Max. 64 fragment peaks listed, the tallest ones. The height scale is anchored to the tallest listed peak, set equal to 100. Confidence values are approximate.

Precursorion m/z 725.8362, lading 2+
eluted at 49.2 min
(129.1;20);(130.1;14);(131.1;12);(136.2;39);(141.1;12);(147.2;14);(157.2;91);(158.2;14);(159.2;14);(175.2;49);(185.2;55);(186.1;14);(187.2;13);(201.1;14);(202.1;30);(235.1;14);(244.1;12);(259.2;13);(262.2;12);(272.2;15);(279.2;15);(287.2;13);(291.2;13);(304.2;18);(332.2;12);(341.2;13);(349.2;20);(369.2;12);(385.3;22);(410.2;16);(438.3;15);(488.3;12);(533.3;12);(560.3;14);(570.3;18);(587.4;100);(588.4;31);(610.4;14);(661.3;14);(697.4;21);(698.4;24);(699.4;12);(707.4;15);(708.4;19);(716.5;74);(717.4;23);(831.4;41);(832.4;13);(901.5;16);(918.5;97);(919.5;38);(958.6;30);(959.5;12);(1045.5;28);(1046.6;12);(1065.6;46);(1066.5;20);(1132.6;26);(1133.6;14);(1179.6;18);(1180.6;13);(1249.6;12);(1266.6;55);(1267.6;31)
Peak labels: 175.2 [y(1) +R]; 304.2 [y(2) +E]; 587.4 [y(4) +PW]; 716.5 [y(5) +E]; 831.4 [y(6) +D]; 918.5 [y(7) +S]; 1065.6 [y(8) +F]; 1179.6 [y(9) +N]; 1266.6 [y(10) +S]; 185.2 [b(2) +AL]; 272.2 [b(3) +S]; 533.3 [b(5) +NF]; 287.2 [y(2)-NH3]; 570.3 [y(4)-NH3]; 698.4 [y(5)-H2O]; 1249.6 [y(10)-NH3]; 369.2 [b(4)-NH3]; 157.2 [a(2)]; 244.1 [a(3)]; 707.4 [a(7)]; 159.2 [immonium W]; 588.4 [y(4) iso1]; 717.4 [y(5) iso1]; 832.4 [y(6) iso1]; 919.5 [y(7) iso1]; 1066.5 [y(8) iso1]; 1180.6 [y(9) iso1]; 1267.6 [y(10) iso1]
Possible peptides:
#1 ALSNFSDEPWER (0.99)
Intensity explained: 62%
Backbone bonds with an ion: 9 of 11
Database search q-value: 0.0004
Species: Trypanosoma brucei

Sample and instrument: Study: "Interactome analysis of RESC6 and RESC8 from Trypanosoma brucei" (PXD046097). The biological material was derived from Trypanosoma brucei. The sample: strain: procyclic form 29-13; material: mitochondrial extract; extract: streptavidin pulldown of biotinylated proteins; genotype: parental (no TurboID). Protease: trypsin. Recorded with HCD fragmentation (instrument: Orbitrap Fusion Lumos). Fragments were measured at unit resolution, so match them within 0.5 m/z.